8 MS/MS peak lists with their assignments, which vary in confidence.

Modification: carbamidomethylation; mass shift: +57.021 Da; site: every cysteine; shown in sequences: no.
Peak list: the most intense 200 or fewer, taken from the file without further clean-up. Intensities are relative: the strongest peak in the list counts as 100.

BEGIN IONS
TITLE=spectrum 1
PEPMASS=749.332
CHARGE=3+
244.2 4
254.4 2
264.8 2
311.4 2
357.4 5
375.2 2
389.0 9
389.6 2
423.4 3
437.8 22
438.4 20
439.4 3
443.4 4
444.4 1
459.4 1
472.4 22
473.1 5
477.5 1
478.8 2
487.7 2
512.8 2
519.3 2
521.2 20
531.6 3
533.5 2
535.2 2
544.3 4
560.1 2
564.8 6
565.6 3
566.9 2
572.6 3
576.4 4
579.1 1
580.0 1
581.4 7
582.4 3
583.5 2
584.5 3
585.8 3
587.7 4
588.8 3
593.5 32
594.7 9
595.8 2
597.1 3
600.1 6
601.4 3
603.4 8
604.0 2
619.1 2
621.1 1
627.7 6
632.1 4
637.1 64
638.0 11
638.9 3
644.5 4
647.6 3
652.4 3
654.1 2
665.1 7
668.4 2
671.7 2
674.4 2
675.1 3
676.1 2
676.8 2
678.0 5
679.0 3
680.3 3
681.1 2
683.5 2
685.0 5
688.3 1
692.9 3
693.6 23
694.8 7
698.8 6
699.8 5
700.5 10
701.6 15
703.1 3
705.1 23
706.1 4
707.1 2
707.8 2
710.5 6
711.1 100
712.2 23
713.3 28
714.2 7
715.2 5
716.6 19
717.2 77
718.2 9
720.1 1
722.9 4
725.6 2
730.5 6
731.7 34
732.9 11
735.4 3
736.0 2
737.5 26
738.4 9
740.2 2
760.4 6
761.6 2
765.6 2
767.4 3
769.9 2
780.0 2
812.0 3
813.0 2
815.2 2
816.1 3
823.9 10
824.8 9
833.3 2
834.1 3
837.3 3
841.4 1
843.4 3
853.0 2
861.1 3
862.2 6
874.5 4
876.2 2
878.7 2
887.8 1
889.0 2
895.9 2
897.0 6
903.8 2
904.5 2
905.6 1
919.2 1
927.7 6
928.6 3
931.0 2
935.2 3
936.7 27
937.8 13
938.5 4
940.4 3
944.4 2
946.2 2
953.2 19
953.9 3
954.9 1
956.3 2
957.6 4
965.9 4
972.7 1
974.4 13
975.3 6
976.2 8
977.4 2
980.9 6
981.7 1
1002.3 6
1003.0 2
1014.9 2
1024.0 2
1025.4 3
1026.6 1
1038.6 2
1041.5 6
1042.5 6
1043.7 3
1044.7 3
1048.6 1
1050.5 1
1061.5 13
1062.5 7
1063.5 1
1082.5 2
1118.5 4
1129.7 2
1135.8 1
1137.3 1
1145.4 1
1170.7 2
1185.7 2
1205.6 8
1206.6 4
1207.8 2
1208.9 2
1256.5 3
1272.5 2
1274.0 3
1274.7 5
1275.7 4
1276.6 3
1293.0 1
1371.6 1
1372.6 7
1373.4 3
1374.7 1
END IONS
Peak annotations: 244.2 y2+ +PK, 581.4 y5+ +GS[+79.9663]L, 874.5 y8+ +PPV, 437.8 y8++, 521.2 y9++ +S[+79.9663], 593.5 y11++ +GS, 1272.5 y12+ +S, 637.1 y12++, 693.6 y13++ +L, 823.9 y15++ +CT, 375.2 b4+, 472.4 b5+ +P, 1061.5 b10+, 1118.5 b11+ +G, 1205.6 b12+ +S, 1372.6 b13+ +S[+79.9663], 953.2 b19-H3PO4++, 389.0 y8-H3PO4++ or y7++, 936.7 y17++ or b18-H2O++, 974.4 b9+ or y19-H3PO4++, 1062.5 b10+ M+1, 1206.6 b12+ M+1
Putative peptide: LSSSPQCTLSGSS[+79.9663]PPVGS[+79.9663]LPK, 0.98
Source protein: La-related protein 1A (LARP1A, Q940X9); Order not fixed by the main ion series: L1-S4, C7-T8, P14-V16, G17-L19, P20-K21

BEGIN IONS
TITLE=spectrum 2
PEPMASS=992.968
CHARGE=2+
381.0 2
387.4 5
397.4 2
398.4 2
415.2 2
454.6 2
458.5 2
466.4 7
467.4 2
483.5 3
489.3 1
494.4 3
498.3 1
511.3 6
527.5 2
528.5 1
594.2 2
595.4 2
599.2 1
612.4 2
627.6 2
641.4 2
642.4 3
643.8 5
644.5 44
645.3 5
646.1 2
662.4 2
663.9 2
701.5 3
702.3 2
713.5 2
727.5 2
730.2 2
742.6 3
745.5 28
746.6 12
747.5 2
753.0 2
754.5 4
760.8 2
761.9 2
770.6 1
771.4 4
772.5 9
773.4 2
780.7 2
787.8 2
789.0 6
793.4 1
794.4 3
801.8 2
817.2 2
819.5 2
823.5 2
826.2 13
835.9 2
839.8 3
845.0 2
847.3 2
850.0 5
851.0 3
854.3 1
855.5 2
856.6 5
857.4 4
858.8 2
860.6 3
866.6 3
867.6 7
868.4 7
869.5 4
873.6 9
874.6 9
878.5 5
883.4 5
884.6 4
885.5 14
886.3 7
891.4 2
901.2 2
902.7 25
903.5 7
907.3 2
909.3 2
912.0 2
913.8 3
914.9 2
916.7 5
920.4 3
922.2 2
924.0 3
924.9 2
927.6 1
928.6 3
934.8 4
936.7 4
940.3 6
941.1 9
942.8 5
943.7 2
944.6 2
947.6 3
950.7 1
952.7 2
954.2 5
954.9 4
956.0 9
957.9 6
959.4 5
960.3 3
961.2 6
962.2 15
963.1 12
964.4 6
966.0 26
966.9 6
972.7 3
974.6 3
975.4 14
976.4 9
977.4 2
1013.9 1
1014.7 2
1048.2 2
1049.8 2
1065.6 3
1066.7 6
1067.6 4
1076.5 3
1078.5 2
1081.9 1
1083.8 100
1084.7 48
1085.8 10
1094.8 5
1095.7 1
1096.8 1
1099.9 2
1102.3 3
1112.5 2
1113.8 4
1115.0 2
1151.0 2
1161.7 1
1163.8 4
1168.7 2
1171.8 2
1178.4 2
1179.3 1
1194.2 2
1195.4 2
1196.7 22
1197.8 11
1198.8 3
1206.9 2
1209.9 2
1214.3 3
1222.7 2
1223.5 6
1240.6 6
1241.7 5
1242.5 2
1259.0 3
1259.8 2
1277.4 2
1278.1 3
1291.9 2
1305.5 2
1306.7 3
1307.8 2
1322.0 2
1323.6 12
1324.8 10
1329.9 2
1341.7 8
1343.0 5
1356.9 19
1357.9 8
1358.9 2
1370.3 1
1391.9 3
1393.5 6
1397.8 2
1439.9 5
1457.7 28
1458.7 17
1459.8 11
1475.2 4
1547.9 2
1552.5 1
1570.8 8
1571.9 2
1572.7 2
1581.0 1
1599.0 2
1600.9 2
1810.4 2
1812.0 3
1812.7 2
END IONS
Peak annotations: 644.5 y5+, 745.5 y6+ +T, 873.6 y7+ +Q, 1083.8 y9+ +PL, 1196.7 y10+ +L, 1356.9 y11+ +C, 1457.7 y12+ +T, 415.2 b4+, 902.7 b8+, 856.6 y7-NH3+, 1066.7 y9-NH3+, 1439.9 y12-H2O+, 398.4 b4-NH3+, 511.3 b5-NH3+, 771.4 b7-H2O+, 772.5 b7-NH3+, 885.5 b8-NH3+, 1094.8 b10-H2O+, 1222.7 b11-H2O+, 1323.6 b12-H2O+, 645.3 y5+ M+1, 746.6 y6+ M+1, 773.4 b7-NH3+ M+1, 886.3 b8-NH3+ M+1, 903.5 b8+ M+1, 1067.6 y9-NH3+ M+1, 1084.7 y9+ M+1, 1197.8 y10+ M+1, 1324.8 b12-H2O+ M+1, 1357.9 y11+ M+1, 1458.7 y12+ M+1
Putative peptide: NN[+0.9840]GQITCLPLQTPCPDR, 0.85 or N[+0.9840]NGQITCLPLQTPCPDR, 0.10
Localization is not certain.
Source protein: GDSL esterase/lipase At1g33811 (At1g33811, Q8L5Z1); Order not fixed by the main ion series: N1-Q4, P9-L10, P13-R17

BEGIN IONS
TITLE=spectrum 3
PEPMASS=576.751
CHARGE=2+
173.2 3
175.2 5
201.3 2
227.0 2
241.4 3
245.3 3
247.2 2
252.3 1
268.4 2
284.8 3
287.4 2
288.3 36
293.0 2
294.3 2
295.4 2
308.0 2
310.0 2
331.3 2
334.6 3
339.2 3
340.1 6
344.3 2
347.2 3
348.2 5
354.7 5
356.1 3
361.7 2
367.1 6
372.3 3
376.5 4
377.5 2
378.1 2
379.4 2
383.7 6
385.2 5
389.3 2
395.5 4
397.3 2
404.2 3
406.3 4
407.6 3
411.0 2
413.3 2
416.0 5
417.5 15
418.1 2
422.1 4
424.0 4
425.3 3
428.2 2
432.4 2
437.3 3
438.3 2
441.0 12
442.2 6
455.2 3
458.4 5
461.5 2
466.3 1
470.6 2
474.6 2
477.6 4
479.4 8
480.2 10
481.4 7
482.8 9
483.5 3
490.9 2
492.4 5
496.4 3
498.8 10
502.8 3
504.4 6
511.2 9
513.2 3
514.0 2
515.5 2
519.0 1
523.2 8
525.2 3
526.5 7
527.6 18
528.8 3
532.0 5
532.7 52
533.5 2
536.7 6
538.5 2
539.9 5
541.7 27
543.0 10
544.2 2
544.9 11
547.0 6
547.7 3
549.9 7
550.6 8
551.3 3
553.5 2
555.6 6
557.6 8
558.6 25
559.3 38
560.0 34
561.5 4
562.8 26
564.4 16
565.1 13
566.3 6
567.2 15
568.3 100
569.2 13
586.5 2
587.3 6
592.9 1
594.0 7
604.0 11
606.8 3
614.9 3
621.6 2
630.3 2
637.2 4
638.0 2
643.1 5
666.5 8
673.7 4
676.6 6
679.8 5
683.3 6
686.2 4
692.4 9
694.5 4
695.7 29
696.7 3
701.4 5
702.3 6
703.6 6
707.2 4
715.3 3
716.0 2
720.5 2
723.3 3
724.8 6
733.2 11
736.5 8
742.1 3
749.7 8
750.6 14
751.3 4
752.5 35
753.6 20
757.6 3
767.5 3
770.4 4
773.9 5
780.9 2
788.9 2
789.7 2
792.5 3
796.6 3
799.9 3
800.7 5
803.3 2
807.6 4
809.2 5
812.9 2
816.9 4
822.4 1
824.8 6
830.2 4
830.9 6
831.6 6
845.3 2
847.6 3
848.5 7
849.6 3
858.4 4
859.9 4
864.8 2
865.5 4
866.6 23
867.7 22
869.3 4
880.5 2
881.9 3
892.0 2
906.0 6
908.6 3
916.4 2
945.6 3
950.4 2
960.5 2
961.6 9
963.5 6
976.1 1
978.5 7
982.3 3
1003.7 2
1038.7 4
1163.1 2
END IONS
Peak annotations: 288.3 y2+ +IR, 417.5 y3+ +E, 532.7 y4+ +D, 695.7 y5+ +Y, 752.5 y6+ +G, 866.6 y7+ +N, 173.2 b2+ +N[+0.9840]G, 458.4 b5+ +NNG, 865.5 b8+ +YDE, 978.5 b9+ +I, 960.5 b9-H2O+, 961.6 b9-NH3+, 533.5 y4+ M+1, 696.7 y5+ M+1, 753.6 y6+ M+1
Putative peptide: N[+0.9840]GNNGYDEIR, 0.50 or NGNN[+0.9840]GYDEIR, 0.30 or NGN[+0.9840]NGYDEIR, 0.15
Localization is not certain.
Source protein: Transketolase-2, chloroplastic (TKL-2, F4IW47)

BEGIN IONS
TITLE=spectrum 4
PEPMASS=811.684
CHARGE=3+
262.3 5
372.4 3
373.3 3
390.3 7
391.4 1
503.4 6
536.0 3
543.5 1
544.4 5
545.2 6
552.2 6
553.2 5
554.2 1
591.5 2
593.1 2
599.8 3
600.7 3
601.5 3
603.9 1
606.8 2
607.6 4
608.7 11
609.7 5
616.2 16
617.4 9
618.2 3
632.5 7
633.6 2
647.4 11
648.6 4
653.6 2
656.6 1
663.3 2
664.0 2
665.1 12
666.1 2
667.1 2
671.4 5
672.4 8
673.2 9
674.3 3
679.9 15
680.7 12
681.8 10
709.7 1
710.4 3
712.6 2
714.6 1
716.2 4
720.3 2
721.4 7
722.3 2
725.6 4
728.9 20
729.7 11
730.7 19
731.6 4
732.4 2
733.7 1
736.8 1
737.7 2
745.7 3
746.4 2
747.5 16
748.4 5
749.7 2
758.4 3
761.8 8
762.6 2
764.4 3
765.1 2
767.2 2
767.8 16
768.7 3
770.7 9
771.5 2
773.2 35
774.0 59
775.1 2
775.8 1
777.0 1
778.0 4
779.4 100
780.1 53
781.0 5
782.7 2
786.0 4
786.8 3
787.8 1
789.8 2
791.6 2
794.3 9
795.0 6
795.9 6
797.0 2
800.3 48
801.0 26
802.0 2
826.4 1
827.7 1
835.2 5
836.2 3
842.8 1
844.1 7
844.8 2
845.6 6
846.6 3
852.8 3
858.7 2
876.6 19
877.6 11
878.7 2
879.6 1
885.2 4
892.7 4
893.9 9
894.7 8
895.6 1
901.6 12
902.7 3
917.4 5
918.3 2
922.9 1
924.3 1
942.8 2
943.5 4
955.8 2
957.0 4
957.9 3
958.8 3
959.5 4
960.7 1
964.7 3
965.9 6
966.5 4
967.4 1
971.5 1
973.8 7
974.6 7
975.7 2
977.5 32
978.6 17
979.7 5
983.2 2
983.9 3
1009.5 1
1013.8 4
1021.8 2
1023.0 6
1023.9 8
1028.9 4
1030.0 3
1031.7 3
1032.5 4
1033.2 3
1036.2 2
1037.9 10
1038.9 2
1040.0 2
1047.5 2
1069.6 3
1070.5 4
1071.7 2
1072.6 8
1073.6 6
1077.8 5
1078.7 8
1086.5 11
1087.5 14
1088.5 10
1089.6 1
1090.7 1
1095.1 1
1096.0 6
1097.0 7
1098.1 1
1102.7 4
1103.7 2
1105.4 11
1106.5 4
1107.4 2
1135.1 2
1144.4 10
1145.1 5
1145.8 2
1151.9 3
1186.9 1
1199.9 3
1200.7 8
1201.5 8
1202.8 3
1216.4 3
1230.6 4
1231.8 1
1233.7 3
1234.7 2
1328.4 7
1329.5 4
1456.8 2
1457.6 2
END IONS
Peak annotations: 262.3 y2+ +DK, 390.3 y3+ +Q, 503.4 y4+ +L, 632.5 y5+ +E, 747.5 y6+ +D, 876.6 y7+ +E, 977.5 y8+ +T, 1105.4 y9+ +Q, 1233.7 y10+ +Q, 617.4 y10++, 893.9 y14++, 774.0 y18+++, 647.4 b5+, 943.5 b7+ +S[+79.9663]E, 1072.6 b8+ +E, 1200.7 b9+ +Q, 665.1 b10++ +Q, 1456.8 b11+ +Q, 728.9 b11++, 901.6 b14++ +TED, 1086.5 b17++ +ELQ, 1144.4 b18++ +D, 672.4 y11-H2O++, 1102.7 b9-H3PO4+, 616.2 b10-H3PO4++, 679.9 b11-H3PO4++, 730.7 b12-H3PO4++, 770.7 b12-H2O++, 795.0 b13-H3PO4++, 1037.9 b17-H3PO4++, 779.4 p-H3PO4+++, 391.4 y3+ M+1, 633.6 y5+ M+1, 648.6 b5+ M+1, 748.4 y6+ M+1, 877.6 y7+ M+1, 978.6 y8+ M+1, 1073.6 b8+ M+1, 1103.7 b9-H3PO4+ M+1, 1106.5 y9+ M+1, 1201.5 b9+ M+1, 1234.7 y10+ M+1, 1457.6 b11+ M+1
Putative peptide: IEKFQ[+0.9840]S[+79.9663]EEQQQTEDELQDK, 0.98
Order not fixed by the main ion series: E2-Q5, S6-E7

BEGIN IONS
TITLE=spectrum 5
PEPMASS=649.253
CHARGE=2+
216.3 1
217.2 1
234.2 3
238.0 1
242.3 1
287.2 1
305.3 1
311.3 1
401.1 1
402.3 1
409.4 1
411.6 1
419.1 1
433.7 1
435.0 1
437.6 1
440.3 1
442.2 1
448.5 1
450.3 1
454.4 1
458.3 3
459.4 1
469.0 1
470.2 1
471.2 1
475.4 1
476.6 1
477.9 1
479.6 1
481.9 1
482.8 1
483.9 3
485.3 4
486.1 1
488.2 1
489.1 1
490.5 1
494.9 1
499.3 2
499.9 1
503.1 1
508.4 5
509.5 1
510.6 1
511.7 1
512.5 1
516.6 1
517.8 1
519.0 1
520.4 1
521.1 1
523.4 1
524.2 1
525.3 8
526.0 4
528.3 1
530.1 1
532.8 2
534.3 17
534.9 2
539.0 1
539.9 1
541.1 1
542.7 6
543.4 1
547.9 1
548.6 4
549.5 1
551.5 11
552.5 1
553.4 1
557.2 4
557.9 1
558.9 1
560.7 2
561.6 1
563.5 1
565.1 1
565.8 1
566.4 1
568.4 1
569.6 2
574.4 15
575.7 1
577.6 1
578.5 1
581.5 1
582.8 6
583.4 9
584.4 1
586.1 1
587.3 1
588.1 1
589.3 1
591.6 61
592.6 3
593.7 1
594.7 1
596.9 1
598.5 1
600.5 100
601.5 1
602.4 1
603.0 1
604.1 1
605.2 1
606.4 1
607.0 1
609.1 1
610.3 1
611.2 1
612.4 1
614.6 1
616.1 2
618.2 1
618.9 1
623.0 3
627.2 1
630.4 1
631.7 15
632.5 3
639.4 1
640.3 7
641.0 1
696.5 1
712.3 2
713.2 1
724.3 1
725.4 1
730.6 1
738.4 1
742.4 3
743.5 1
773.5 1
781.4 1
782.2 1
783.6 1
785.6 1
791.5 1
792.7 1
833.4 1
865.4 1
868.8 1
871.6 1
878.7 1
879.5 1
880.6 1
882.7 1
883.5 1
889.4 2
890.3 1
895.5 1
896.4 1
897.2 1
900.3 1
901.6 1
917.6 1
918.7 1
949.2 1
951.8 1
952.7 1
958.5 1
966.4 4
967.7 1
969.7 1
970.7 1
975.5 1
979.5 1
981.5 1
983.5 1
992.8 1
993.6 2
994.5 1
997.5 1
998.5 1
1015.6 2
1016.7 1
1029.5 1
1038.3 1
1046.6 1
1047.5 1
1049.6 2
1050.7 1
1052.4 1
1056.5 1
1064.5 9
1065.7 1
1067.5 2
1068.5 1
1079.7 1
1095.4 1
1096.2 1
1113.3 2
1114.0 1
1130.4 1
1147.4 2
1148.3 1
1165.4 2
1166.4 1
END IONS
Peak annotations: 234.2 y2+ +TN[+0.9840]-[-0.9840], 742.4 y6+, 889.4 y7+ +F, 557.2 y9++ +GS[+79.9663], 712.3 b6+, 1064.5 b9+ +S[+79.9663]NA, 1165.4 b10+ +T, 583.4 b10++, 1015.6 y9-H3PO4+, 508.4 y9-H3PO4++, 458.3 b5-H3PO4+, 966.4 b9-H3PO4+, 483.9 b9-H3PO4++, 1067.5 b10-H3PO4+, 1147.4 b10-H2O+, 534.3 b10-H3PO4++, 574.4 b10-H2O++, 600.5 p-H3PO4++, 640.3 p-H2O++, 459.4 b5-H3PO4+ M+1, 713.2 b6+ M+1, 743.5 y6+ M+1, 890.3 y7+ M+1, 1016.7 y9-H3PO4+ M+1, 1065.7 b9+ M+1, 1068.5 b10-H3PO4+ M+1, 1148.3 b10-H2O+ M+1, 1166.4 b10+ M+1
Putative peptide: ALGS[+79.9663]FRS[+79.9663]NATN[+0.9840]-[-0.9840], 0.99
Source protein: Aquaporin PIP2-7 (PIP2-7, P93004); Order not fixed by the main ion series: A1-L2, G3-S4, S7-A9

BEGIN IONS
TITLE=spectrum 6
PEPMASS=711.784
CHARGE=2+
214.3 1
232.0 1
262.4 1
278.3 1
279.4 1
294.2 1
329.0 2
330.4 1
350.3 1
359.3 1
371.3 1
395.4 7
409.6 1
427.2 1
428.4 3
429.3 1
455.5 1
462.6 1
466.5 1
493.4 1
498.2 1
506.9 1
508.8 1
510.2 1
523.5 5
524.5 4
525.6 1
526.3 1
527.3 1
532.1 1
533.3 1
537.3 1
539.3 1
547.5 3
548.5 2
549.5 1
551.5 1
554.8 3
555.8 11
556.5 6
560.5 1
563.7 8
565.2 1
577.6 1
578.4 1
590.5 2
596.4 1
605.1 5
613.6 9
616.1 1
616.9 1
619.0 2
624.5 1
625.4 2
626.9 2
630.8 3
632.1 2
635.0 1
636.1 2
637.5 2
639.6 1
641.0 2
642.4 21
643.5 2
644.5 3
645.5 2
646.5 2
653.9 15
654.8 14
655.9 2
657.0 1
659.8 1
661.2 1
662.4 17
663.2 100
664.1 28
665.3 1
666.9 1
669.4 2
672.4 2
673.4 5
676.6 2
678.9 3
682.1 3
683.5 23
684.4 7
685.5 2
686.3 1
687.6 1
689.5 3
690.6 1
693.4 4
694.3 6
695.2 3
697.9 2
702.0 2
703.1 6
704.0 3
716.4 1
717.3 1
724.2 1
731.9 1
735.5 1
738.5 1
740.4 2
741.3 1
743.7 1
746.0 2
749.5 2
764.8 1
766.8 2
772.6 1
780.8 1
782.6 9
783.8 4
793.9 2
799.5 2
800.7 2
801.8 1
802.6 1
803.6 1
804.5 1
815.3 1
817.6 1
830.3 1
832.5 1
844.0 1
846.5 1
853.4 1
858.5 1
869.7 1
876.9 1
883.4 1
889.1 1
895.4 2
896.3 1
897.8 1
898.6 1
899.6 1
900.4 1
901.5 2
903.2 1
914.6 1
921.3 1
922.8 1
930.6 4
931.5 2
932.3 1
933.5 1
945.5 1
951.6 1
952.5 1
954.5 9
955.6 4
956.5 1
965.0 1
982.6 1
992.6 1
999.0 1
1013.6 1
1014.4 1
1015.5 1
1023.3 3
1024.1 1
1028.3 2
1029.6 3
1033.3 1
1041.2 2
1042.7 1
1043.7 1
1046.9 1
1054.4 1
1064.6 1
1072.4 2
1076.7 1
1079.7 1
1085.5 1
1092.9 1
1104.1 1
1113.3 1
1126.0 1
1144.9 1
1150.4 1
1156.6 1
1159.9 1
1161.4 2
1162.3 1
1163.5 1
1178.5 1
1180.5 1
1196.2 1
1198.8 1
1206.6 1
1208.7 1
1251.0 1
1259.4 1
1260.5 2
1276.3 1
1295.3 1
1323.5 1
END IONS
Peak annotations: 395.4 y3+ +TFK, 523.5 y5+ +GA, 683.5 y6+ +C, 782.6 y7+ +V, 954.5 y9+ +GD, 605.1 y11++ +S[+79.9663]S, 662.4 y12++ +D, 555.8 y11-H3PO4++, 613.6 y12-H3PO4++, 428.4 b5-H3PO4+, 642.4 b7-H3PO4+, 930.6 b10-H3PO4+, 663.2 p-H3PO4++, 703.1 p-H2O++, 429.3 b5-H3PO4+ M+1, 643.5 b7-H3PO4+ M+1, 684.4 y6+ M+1, 783.8 y7+ M+1, 931.5 b10-H3PO4+ M+1, 955.6 y9+ M+1
Putative peptide: VDS[+79.9663]SGDVCGATFK, 0.70 or VDSS[+79.9663]GDVCGATFK, 0.25
Localization is not certain.

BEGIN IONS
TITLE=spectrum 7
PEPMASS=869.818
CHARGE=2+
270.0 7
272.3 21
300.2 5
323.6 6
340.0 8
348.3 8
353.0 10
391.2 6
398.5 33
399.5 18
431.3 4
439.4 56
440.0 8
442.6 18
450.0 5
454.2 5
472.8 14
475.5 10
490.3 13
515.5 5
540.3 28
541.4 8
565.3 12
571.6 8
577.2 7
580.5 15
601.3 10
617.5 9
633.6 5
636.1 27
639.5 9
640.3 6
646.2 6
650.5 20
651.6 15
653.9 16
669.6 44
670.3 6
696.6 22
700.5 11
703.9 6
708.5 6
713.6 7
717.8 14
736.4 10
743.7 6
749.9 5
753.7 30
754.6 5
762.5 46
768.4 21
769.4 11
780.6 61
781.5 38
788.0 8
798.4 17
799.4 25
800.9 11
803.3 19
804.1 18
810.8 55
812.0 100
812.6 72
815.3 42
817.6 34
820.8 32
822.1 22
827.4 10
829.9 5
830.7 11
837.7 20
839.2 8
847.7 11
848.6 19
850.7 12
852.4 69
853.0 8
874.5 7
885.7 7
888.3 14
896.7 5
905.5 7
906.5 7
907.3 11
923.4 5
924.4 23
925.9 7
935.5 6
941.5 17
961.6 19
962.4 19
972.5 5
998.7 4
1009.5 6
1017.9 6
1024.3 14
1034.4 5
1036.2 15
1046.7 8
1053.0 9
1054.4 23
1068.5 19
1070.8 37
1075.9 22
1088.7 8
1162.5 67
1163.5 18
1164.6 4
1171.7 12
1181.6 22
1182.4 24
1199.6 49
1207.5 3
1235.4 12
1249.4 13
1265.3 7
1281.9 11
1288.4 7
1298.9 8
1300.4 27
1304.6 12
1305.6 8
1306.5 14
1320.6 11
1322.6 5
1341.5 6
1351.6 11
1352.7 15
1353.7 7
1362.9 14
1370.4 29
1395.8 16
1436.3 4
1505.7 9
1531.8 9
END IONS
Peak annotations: 272.3 y2+ +PR, 439.4 y3+ +S[+79.9663], 540.3 y4+ +T, 669.6 y5+ +E, 798.4 y6+ +E, 961.6 y7+ +Y, 1162.5 y9+ +SN, 1322.6 y10+ +C, 941.5 b8+, 1070.8 b9+ +E, 1199.6 b10+ +E, 442.6 y4-H3PO4+, 571.6 y5-H3PO4+, 700.5 y6-H3PO4+, 1181.6 b10-H2O+, 820.8 p-H3PO4++, 541.4 y4+ M+1, 1163.5 y9+ M+1
Putative peptide: SEAECSNYEETS[+79.9663]PR, 0.98
Order not fixed by the main ion series: S1-E4, S6-N7, P13-R14

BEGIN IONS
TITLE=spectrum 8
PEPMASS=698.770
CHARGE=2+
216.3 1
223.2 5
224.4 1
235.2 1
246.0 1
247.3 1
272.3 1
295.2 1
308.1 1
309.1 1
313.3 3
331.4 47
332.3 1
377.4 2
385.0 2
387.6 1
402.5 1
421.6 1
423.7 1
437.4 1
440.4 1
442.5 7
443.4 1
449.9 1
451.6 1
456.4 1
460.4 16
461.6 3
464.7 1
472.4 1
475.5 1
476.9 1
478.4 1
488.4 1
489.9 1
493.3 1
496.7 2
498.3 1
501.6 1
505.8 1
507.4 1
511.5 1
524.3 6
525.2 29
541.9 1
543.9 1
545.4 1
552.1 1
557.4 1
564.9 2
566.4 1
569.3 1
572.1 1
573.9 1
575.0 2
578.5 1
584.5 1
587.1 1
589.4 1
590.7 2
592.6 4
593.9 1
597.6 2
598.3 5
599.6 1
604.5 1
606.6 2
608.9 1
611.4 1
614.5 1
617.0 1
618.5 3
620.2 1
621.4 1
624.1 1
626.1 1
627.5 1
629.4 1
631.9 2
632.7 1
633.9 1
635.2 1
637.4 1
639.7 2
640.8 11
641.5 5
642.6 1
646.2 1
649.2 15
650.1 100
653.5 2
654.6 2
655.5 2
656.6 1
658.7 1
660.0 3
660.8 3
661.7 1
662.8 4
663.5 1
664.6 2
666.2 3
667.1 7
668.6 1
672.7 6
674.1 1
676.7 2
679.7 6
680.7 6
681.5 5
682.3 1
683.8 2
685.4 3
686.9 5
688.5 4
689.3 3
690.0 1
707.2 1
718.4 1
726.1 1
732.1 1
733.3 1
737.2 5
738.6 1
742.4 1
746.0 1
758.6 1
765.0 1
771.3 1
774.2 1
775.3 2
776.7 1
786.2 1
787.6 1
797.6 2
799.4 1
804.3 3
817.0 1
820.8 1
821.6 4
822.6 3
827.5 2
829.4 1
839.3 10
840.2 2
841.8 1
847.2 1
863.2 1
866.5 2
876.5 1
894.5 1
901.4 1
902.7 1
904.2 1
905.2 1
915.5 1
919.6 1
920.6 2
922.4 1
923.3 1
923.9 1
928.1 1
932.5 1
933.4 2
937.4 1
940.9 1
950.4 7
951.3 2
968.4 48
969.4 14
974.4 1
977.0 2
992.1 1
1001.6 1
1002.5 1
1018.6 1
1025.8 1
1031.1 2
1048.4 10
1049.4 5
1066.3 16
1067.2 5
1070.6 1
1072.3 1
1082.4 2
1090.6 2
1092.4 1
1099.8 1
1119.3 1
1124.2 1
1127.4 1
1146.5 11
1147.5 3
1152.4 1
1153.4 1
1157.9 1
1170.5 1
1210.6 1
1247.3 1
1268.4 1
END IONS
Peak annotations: 331.4 y3+ +PSK, 460.4 y4+ +E, 1146.5 y10+, 655.5 y11++ +Y, 737.2 b6+, 1066.3 b9+ +SLE, 313.3 y3-H2O+, 442.5 y4-H2O+, 525.2 y10-H3PO4++, 524.3 b5-H3PO4+, 839.3 b8-H3PO4+, 968.4 b9-H3PO4+, 223.2 a2+, 1048.4 y10-H3PO4+ or b9-H2O+, 650.1 p-H3PO4++, 443.4 y4-H2O+ M+1, 840.2 b8-H3PO4+ M+1, 969.4 b9-H3PO4+ M+1, 1067.2 b9+ M+1, 1147.5 y10+ M+1
Putative peptide: SYGS[+79.9663]M[+15.9949]DSLEPSK, 0.95
Order not fixed by the main ion series: G3-D6, S7-L8, P10-K12

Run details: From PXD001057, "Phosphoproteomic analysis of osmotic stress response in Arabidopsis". Organism(s): Arabidopsis thaliana. Note that the instrument was LTQ Orbitrap. Expect fragment mass errors of up to 0.5 m/z.